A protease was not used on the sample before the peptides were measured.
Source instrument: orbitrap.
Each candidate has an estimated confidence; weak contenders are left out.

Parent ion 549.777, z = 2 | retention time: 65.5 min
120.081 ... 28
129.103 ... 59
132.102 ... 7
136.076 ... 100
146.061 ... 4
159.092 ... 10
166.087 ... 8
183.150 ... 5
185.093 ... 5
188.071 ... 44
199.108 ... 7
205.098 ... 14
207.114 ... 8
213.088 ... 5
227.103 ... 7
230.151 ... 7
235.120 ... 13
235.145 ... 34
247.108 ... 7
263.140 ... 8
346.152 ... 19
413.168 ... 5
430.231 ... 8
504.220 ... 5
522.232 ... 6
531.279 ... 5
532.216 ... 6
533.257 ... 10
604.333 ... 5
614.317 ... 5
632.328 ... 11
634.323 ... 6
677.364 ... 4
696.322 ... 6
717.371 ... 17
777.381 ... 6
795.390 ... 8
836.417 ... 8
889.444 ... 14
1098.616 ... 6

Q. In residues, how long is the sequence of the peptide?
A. 9 amino acid residues.

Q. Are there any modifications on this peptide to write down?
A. No, none.

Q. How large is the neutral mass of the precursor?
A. Neutral mass: 1097.539 Da; formula: (m/z − 1.00728) × 2.

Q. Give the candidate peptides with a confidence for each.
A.
1) VYTTKSDVW (confidence 0.99)

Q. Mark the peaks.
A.
205.098	y1
634.323	y5
836.417	y7
263.140	b2
795.390	b7
777.381	b7-H2O
235.145	a2
430.231	internal KSDV
136.076	immonium Y
159.092	immonium W

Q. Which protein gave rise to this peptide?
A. Tyrosine-protein kinase receptor Tie-1 (TIE1, P35590), residues 1029 to 1037.